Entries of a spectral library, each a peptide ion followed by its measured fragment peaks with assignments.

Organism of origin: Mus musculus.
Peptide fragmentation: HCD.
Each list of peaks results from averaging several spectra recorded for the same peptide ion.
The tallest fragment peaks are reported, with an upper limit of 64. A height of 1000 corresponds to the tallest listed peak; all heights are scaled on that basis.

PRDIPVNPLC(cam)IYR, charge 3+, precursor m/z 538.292
- 1258.523 / 68
- 1142.385 / 68
- 1115.114 / 63
- 1103.168 / 77
- 935.475 / 111 <y7>
- 861.467 / 162
- 823.406 / 83
- 821.427 / 702 <y6>
- 792.431 / 482 <b7>
- 787.599 / 77
- 772.108 / 58
- 724.379 / 139 <y5>
- 684.304 / 124
- 683.798 / 79
- 683.283 / 148
- 678.388 / 272 <b6>
- 643.920 / 97
- 627.873 / 77
- 619.018 / 61
- 611.294 / 591 <y4>
- 554.608 / 73
- 532.612 / 361 <prec-NH3+++>
- 527.280 / 84
- 522.170 / 67
- 502.910 / 344
- 502.576 / 104
- 501.789 / 107 <b9++>
- 482.270 / 155 <b4>
- 468.236 / 314 <y7++>
- 445.246 / 238 <b8++>
- 437.248 / 56
- 434.640 / 62
- 421.268 / 63
- 412.212 / 87
- 411.217 / 1000 <y6++>
- 396.719 / 833 <b7++>
- 388.205 / 172 <b7-NH3++>
- 373.206 / 84
- 340.173 / 157
- 339.693 / 86 <b6++>
- 297.237 / 61
- 290.164 / 452 <b5++>
- 250.576 / 74
- 247.145 / 73
- 219.381 / 54
- 219.150 / 85
- 215.102 / 86
- 194.823 / 72
- 187.143 / 214
- 187.106 / 96
- 135.234 / 64
- 130.497 / 57
- 110.511 / 60
- 101.965 / 55
Confidence in the match: confident